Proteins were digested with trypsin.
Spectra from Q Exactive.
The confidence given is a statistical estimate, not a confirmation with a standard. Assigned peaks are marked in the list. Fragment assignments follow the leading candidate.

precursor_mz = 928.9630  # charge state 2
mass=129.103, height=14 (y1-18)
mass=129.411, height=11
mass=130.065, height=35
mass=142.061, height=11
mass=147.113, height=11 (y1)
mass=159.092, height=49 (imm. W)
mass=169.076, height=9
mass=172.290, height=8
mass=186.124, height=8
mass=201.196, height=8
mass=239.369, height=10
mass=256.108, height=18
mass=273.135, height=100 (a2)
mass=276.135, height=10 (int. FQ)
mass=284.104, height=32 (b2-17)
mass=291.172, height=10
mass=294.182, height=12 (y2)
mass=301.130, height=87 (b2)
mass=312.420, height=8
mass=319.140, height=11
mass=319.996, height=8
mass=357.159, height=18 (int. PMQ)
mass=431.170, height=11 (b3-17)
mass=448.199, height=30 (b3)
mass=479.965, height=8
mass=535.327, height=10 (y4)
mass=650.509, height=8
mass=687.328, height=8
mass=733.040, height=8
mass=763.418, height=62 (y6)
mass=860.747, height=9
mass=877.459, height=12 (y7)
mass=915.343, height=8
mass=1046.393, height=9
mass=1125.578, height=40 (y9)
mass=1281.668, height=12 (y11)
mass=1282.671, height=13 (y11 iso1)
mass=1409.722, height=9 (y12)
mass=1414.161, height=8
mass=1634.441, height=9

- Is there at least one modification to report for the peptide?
  No reportable modification.

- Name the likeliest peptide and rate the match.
  NWFQGVTFNPMQLFK
Probability correct: 99%